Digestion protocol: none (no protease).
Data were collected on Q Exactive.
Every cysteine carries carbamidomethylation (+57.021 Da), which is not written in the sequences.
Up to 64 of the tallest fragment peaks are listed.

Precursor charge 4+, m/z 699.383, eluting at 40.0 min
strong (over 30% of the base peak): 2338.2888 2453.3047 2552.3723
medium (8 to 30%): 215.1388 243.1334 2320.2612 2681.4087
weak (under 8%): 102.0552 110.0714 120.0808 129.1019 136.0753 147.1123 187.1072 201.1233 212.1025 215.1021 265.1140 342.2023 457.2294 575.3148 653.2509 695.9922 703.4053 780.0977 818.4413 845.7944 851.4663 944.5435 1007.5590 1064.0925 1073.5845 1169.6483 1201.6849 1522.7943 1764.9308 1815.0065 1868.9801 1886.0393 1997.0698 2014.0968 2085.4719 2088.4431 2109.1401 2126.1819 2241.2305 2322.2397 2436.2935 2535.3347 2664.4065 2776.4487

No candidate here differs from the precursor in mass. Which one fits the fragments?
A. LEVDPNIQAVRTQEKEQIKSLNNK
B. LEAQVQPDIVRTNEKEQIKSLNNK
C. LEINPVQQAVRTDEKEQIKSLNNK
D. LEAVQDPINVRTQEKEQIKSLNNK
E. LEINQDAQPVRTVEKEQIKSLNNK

Option A, LEVDPNIQAVRTQEKEQIKSLNNK. Looking at matched b and y ions, we get 23 for A, 11 for B, 10 for C, 11 for D and 10 for E.

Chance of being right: 99%
Annotated peaks: E immonium 102.0552; y1-H2O 129.1019; y1 147.1123; int(VD-CO) 187.1072; int(SL) 201.1233; int(PN) 212.1025; int(VD) 215.1021; a2 215.1388; b2 243.1334; b3 342.2023; b4 457.2294; y5 575.3148; y6 703.4053; y20³⁺ 780.0977; y21³⁺ 818.4413; y22³⁺ 851.4663; y8 944.5435; y17²⁺ 1007.5590; y18²⁺ 1064.0925; y9 1073.5845; y20²⁺ 1169.6483; y10 1201.6849; y15 1815.0065; y16 1886.0393; y17-NH3 1997.0698; y17 2014.0968; y19 2241.2305; y20-H2O 2320.2612; y20 2338.2888; y21-NH3 2436.2935; y21 2453.3047; y22-NH3 2535.3347; y22 2552.3723; y23-NH3 2664.4065; y23 2681.4087